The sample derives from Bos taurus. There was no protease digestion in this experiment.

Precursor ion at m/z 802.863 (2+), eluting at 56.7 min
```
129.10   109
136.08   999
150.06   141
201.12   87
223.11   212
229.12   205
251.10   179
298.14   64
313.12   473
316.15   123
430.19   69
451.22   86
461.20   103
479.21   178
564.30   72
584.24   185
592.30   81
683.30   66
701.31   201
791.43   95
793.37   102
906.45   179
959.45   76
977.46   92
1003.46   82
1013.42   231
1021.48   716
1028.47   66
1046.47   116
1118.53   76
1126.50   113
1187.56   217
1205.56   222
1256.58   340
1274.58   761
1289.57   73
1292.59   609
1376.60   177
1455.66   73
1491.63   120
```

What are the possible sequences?
1. IDSYIKADDPSSYM (0.99)

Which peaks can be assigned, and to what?
imm. Y	136.08
y1	150.06
a2	201.12
int SY-CO	223.11
b2	229.12
int SY	251.10
b3-H2O	298.14
y2	313.12
b3	316.15
int KADD	430.19
a4	451.22
b4-H2O	461.20
b4	479.21
a5	564.30
y5	584.24
b5	592.30
b7	791.43
b8	906.45
b9-H2O	1003.46
y9	1013.42
b9	1021.48
b10	1118.53
y10	1126.50
b11-H2O	1187.56
b11	1205.56
b12-H2O	1274.58
y11	1289.57
b12	1292.59
y12	1376.60
b13	1455.66
y13	1491.63

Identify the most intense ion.
Ion: imm. Y. m/z: 136.08. Corresponds to the immonium ion of tyrosine.

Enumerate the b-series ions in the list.
b2, b3, b4, b5, b7, b8, b9, b10, b11, b12 and b13.